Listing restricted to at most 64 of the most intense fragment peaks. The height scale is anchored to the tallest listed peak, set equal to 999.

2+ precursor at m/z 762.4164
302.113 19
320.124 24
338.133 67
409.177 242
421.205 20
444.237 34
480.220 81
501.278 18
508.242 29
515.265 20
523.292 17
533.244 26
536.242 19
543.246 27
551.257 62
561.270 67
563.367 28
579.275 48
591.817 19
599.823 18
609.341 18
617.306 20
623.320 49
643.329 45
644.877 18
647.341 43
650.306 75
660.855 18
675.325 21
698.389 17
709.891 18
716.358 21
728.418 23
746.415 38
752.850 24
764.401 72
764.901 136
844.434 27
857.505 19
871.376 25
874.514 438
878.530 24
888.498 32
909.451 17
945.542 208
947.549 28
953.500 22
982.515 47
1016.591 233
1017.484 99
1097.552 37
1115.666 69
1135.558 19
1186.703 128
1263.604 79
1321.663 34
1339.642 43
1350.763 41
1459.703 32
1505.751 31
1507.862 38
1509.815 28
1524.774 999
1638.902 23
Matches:
#1 SSYAVAAPVDFLRK - 90%
Elemental formula: C70H110N18O20 | Precursor error: +2.5 ppm | Share of listed intensity explained: 39% | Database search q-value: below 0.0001 | Source protein: Membrane-associated phosphatidylinositol transfer protein 1 (Pitpnm1, O35954) | Protein positions: 1189-1202 | Residues whose order the peaks leave open: S1-Y3, P8-D10, F11-K14
Explained peaks:
ion	m/z
b3-H2O	320.124
b3	338.133
b4	409.177
b5	508.242
b6-H2O	561.270
y4	563.367
b6	579.275
b7	650.306
y13-H2O²⁺	709.891
y7-NH3	857.505
y7	874.514
y8	945.542
y9	1016.591
y10	1115.666
y11	1186.703

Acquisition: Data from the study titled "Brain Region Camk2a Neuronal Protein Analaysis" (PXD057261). Organism: Mus musculus. Camk2a+ excitatory neurons in mice were labelled in vivo with a cell-type-specific BONCAT tool (mutant PheRS expressed under Camk2a-Cre), brain regions were dissected, and labelled nascent proteins were enriched and analysed by LC-MS. These runs compare cortex from a BONCAT transgenic mouse with a wild-type background control to identify labelled neuronal proteins. The sample: extract: BONCAT-labelled protein enrichment (DBCO beads). Digestion was done with trypsin. Instrument of acquisition: timsTOF Pro.